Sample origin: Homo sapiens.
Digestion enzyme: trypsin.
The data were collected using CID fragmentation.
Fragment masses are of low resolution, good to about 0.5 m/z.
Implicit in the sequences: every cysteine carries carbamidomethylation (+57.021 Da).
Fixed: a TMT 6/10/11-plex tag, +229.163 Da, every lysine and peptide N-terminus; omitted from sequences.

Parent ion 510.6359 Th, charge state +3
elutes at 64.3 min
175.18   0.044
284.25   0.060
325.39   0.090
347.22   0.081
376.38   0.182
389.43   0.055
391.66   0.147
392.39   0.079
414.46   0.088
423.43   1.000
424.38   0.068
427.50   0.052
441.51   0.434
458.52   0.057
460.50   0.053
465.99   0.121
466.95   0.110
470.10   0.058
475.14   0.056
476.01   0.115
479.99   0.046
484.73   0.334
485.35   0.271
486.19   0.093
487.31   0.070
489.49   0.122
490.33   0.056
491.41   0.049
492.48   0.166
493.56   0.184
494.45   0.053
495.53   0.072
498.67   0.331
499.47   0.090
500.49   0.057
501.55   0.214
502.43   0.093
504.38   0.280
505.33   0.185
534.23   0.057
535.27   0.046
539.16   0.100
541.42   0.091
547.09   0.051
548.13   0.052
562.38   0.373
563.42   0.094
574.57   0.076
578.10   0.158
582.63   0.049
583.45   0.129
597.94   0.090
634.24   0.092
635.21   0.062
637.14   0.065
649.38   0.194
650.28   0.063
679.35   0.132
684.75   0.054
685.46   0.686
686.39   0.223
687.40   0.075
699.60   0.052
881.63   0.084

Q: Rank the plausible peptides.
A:
- SSPLAPVSGEK (prob. 99%)

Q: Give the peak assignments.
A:
423.43	y(6)^2
685.46	b(5)
441.51	b(7)^2
562.38	y(3)
484.73	b(8)^2
686.39	b(5) 13C
649.38	y(4)
505.33	y(2)
376.38	y(1)
578.10	b(10)^2
391.66	b(6)^2
476.01	b(8)-H2O^2
563.42	y(3) 13C
325.39	y(4)^2
414.46	y(6)-H2O^2
881.63	b(7)
650.28	y(4) 13C

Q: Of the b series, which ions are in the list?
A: b5, b6, b7, b8 and b10.